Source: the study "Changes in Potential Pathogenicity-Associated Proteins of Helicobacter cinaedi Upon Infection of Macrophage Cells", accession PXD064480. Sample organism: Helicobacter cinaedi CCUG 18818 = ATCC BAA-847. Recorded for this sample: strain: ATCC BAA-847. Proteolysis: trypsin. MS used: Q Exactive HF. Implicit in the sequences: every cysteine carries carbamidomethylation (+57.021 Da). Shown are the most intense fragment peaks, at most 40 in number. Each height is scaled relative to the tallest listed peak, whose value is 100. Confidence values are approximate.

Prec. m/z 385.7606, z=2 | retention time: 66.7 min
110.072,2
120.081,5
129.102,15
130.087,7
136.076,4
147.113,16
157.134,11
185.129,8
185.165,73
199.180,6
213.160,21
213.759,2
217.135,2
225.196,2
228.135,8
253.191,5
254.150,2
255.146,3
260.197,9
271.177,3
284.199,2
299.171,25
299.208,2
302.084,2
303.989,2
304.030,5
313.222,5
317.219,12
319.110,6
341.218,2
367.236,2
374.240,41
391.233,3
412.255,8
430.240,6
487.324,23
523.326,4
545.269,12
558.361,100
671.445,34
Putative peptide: VLAIGGLK [high]
Modified residues: none; Formula: C36H67N9O9; Monoisotopic mass: 769.5062 Da; Precursor mass error: +0.6 ppm; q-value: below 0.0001; Protein match: Lon protease (lon, A0AAI8ML68); Location: 741-748; Taxon: Helicobacter cinaedi; Order taken from the database: none
Marked peaks:
  558.361 y6
  185.165 a2
  374.240 y4
  671.445 y7
  299.171 AIGG internal
  487.324 y5
  213.160 b2
  147.113 y1
  129.102 y1-H2O
  317.219 y3
  157.134 LA-CO internal
  260.197 y2
  228.135 IGG internal
  185.129 LA internal
  130.087 y1-NH3
  341.218 IGGL internal
  284.199 b3
  299.208 y3-H2O